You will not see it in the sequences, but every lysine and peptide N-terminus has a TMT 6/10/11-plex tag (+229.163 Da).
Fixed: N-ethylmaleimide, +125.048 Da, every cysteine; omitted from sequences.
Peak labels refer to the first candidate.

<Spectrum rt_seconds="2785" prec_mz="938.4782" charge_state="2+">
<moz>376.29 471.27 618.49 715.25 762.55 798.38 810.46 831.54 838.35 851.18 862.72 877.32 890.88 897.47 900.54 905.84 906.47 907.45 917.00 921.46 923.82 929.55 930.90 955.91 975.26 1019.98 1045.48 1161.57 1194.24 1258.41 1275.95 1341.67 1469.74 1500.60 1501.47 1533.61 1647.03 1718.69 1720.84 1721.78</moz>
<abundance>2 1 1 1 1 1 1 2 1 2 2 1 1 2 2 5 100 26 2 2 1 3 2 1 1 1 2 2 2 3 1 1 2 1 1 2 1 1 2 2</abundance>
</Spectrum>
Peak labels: 1258.41 y8+ | 929.55 prec-H2O++ | 1533.61 y11+
Candidate sequences: {"IGAFGYM(+15.99)ECSAK": "90%"}
Theoretical neutral mass: 1874.9312 Da
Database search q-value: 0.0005
Organism: Mus musculus
Neutral mass: 1874.942 Da

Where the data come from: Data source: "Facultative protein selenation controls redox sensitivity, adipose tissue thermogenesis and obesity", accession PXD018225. The origin of the sample is Mus musculus. Protease used: trypsin. For these measurements the instrument was LTQ Orbitrap Velos and fragmentation was done by CID. Low-resolution MS/MS; allow 0.5 m/z on fragment masses.